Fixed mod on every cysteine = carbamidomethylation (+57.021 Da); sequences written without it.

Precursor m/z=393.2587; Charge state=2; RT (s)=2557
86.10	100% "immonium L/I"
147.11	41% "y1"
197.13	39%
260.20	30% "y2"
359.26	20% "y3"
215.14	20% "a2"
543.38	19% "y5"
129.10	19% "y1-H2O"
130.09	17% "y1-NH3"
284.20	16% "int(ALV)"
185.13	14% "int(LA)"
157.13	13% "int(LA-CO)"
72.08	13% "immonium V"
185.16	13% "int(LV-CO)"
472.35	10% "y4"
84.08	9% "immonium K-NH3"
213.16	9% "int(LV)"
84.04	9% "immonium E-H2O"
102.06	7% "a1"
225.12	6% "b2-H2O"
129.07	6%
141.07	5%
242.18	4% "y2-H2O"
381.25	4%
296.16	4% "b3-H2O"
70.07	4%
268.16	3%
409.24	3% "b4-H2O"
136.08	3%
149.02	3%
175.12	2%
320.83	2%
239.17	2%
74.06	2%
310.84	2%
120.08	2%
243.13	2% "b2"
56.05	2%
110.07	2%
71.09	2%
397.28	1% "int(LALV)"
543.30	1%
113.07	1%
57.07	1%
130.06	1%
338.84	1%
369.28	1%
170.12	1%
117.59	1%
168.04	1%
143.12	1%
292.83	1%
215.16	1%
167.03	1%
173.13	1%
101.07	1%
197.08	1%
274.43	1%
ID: ELALVIK
Confidence: 99%
Modified residues: none; Molecular formula: C37H68N8O10; Theoretical neutral mass: 784.5058 Da; Precursor error: -3.8 ppm; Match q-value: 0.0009; Source protein: Translation initiation factor IF-2 (infB, A0A0K2GJQ7); Protein positions: 636-642; Protein's organism: Nitrospira moscoviensis; Neutral mass: 784.503 Da

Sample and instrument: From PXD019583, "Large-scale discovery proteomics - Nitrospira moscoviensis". Species sampled: Nitrospira moscoviensis. Conditions of this sample: run type: fraction series; strain: M-1; genome: NZ_CP011801.1; material: cells; medium: NOB mineral salts medium with nitrite; setting: membrane bioreactor, steady state; extract: soluble protein fraction, high pH reversed-phase fractionated; fraction: high pH fraction 3. The digest was prepared with trypsin. Recorded on Q Exactive.